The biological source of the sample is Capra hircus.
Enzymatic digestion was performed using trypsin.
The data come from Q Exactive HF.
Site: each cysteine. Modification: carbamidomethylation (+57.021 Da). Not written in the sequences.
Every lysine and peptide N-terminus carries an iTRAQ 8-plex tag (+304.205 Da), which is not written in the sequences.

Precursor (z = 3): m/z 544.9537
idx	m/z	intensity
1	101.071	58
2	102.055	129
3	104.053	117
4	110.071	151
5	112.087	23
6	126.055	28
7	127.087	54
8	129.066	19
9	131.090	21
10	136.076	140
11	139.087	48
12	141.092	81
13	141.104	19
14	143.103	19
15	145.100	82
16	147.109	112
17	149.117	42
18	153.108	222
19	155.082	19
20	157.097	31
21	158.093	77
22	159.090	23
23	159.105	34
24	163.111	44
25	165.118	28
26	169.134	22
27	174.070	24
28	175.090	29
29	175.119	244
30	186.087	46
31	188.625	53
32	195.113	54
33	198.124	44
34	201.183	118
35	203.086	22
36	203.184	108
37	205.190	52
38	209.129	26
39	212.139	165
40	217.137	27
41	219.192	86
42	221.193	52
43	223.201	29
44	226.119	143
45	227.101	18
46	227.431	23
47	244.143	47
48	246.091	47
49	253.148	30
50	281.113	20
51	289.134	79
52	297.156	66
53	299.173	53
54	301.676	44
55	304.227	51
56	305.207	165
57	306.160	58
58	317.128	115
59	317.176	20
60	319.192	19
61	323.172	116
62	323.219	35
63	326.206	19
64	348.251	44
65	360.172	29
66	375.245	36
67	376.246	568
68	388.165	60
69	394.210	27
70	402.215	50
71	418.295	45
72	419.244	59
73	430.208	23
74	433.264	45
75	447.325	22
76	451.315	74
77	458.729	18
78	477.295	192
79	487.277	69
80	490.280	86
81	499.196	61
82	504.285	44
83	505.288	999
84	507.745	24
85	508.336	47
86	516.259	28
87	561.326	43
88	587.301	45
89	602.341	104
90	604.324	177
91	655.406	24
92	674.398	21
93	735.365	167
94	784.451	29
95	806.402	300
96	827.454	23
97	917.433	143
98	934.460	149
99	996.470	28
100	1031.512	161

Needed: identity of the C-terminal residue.
R (arginine).

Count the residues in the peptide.
Number of residues: 12.

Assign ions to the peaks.
101.071 = imm Q, 102.055 = imm E, 104.053 = imm M, 112.087 = imm R-NH3, 158.093 = y1-NH3, 175.090 = internal AM-CO, 175.119 = y1, 186.087 = internal NA, 195.113 = internal PP, 198.124 = internal PQ-CO, 203.086 = internal AM, 226.119 = internal PQ, 227.101 = internal EP, 246.091 = internal MN, 289.134 = y2-NH3, 297.156 = internal PQA, 299.173 = internal NAL, 306.160 = y2, 317.128 = internal AMN, 323.172 = internal PPQ, 348.251 = a1, 376.246 = b1, 388.165 = internal AMNA, 394.210 = internal PPQA, 402.215 = y3-NH3, 419.244 = y3, 477.295 = a2, 487.277 = b2-H2O, 490.280 = y4, 505.288 = b2, 507.745 = y9-NH3(2+), 516.259 = y9(2+), 587.301 = y5-NH3, 602.341 = b3, 604.324 = y5, 735.365 = y6, 806.402 = y7, 827.454 = b5, 917.433 = y8-NH3, 934.460 = y8, 1031.512 = y9

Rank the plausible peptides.
AEPPQAMNALMR - very high

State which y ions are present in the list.
y1, y2, y3, y4, y5, y6, y7, y8 and y9.